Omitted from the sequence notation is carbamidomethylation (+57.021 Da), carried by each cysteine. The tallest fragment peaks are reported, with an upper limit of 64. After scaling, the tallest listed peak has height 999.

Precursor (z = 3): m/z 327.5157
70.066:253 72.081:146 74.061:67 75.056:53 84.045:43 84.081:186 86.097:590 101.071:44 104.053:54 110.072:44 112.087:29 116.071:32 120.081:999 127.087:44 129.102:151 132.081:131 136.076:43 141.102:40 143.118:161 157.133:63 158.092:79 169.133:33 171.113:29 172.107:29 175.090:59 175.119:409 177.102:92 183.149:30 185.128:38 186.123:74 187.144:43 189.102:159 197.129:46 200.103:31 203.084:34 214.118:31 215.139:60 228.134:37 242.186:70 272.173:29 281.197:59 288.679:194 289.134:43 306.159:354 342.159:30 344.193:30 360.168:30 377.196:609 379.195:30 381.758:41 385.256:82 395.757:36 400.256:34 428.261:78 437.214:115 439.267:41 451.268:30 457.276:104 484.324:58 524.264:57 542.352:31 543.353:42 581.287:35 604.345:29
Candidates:
- GKLTGFAMR (secure, 99%)
Mods: none
Formula: C43H73N13O11S
Monoisotopic mass: 979.5273 Da
Explained intensity: 65%
Backbone bonds with an ion: 6 of 8
Precursor neutral mass: 979.525 Da
Stretches of unproven order: G1-K2, L3-T4
Ions assigned: 74.06 (Imm-T); 84.08 (Imm-K-17); 86.10 (Imm-L/I); 104.05 (Imm-M); 112.09 (Imm-R-17); 120.08 (Imm-F); 141.10 (b3-18^2); 158.09 (y1-17); 175.09 (internal AM-28); 175.12 (y1); 186.12 (b2); 187.14 (internal LT-28); 189.10 (y3^2); 197.13 (internal LT-18); 203.08 (internal AM); 215.14 (internal LT); 242.19 (internal KL); 281.20 (b3-18); 289.13 (y2-17); 306.16 (y2); 360.17 (y3-17); 377.20 (y3); 400.26 (b4); 439.27 (b5-18); 457.28 (b5); 524.26 (y4); 581.29 (y5); 604.35 (b6)

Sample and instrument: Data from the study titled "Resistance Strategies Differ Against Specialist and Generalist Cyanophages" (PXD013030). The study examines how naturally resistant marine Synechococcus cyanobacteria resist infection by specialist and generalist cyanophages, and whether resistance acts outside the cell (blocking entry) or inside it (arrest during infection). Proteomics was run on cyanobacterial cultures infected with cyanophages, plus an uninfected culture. Conditions of this sample: organism: Synechococcus; treatment: uninfected. The protein sample was treated with trypsin for digestion. Tandem mass spectra were obtained on Q Exactive by means of HCD fragmentation.